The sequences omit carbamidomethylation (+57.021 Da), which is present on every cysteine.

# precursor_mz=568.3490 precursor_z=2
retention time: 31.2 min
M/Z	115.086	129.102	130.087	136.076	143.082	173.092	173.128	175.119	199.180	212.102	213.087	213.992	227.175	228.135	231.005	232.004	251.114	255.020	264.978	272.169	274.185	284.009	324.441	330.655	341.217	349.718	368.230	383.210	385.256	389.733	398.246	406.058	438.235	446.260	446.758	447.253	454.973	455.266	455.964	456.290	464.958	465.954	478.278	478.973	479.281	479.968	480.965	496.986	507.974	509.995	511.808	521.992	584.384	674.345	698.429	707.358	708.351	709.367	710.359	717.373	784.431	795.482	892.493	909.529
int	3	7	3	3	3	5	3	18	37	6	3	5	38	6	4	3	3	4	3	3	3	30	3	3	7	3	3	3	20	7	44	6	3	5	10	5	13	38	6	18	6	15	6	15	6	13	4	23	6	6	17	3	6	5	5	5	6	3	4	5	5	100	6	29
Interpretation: ILNPNKAPLR
Estimated confidence: near certain, 99%
PTMs: none | Elemental formula: C51H90N16O13 | Intensity explained: 59% | Bond coverage: 8 of 9 | Protein match: AP-1 complex subunit gamma-like 2 (AP1G2, O75843) | Order not fixed by the main ion series: P8-L9
Fragment matches:
* 795.482 = y7
* 398.246 = y7²⁺
* 227.175 = b2
* 455.266 = y8²⁺
* 199.180 = a2
* 909.529 = y8
* 385.256 = y3
* 175.119 = y1
* 456.290 = y4
* 511.808 = y9²⁺
* 341.217 = b3
* 389.733 = y7-NH3²⁺
* 892.493 = y8-NH3
* 212.102 = int NP
* 584.384 = y5
* 228.135 = int LN
* 698.429 = y6
* 349.718 = y6²⁺
* 368.230 = y3-NH3

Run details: The specimen is from Homo sapiens. Protein cleavage by trypsin. Fragmentation = HCD.